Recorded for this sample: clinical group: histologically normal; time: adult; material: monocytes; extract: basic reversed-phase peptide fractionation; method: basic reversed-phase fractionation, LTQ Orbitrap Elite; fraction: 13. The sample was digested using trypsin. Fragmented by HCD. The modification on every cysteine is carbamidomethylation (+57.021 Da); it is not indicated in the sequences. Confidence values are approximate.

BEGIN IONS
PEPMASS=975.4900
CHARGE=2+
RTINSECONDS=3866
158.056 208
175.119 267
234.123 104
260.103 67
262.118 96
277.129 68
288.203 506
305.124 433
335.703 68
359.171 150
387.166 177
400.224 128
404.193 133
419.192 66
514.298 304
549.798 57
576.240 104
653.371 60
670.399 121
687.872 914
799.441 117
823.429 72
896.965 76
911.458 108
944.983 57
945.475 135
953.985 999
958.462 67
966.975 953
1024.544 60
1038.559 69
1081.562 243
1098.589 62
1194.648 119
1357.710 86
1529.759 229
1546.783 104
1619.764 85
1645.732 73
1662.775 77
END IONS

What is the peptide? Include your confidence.
1. [Carbamyl]-NFVGDYLGLEERPELR [99%]

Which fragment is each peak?
158.056 = b1 | 175.119 = y1 | 277.129 = a2 | 288.203 = y2 | 305.124 = b2 | 387.166 = b3-NH3 | 404.193 = b3 | 419.192 = int(FVGD) | 514.298 = y4 | 549.798 = y9++ | 576.240 = b5 | 653.371 = y5-NH3 | 670.399 = y5 | 687.872 = y11++ | 799.441 = y6 | 823.429 = y14++ | 896.965 = y15++ | 911.458 = y7-NH3 | 966.975 = p-NH3++ | 1024.544 = y8-NH3 | 1081.562 = y9-NH3 | 1098.589 = y9 | 1194.648 = y10-NH3 | 1357.710 = y11-NH3 | 1529.759 = y13-NH3 | 1546.783 = y13 | 1662.775 = b14

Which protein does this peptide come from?
Unconventional myosin-If (MYO1F, O00160), residues 738 to 753.

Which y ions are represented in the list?
y1, y2, y4, y5, y6, y9, y11, y13, y14 and y15.

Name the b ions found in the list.
b1, b2, b3, b5 and b14.

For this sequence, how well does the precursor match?
Calculated m/z 975.4894 implies an error of +0.6 ppm.